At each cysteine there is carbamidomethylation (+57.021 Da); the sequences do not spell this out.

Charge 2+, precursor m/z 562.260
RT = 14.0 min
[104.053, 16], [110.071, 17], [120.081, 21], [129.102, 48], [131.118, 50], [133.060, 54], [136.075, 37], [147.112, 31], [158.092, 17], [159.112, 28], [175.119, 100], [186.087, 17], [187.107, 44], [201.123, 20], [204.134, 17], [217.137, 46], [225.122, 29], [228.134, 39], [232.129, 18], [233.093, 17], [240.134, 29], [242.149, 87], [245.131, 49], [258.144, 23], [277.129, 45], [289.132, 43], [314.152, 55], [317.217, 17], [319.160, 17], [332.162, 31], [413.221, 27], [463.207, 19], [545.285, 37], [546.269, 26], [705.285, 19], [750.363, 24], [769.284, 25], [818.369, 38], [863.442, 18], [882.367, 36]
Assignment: LQLAEDCM(ox)K (confidence 90%)
Mods: oxidation on M8
Elemental formula: C45H78N12O17S2
Calculated monoisotopic mass: 1122.5049 Da
Intensity explained: 25%
Observed mass: 1122.505 Da
Order not fixed by the main ion series: L1-Q2, A4-M8
Ions assigned: y1 at 147.112; y6 at 769.284; y7 at 882.367; b2 at 242.149; y1-H2O at 129.102; y6-CH4SO at 705.285; y7-CH4SO at 818.369; b2-NH3 at 225.122; imm M at 104.053

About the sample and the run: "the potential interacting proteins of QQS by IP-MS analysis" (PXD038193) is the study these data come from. Organism of origin: Arabidopsis thaliana. Sample details: material: anthers; time: flower stage 12-15; genotype: QQS overexpression (35S:QQS-Flag); extract: anti-FLAG immunoprecipitation. The digesting enzyme was trypsin. The fragmentation method was HCD, and the measurements were made on LTQ.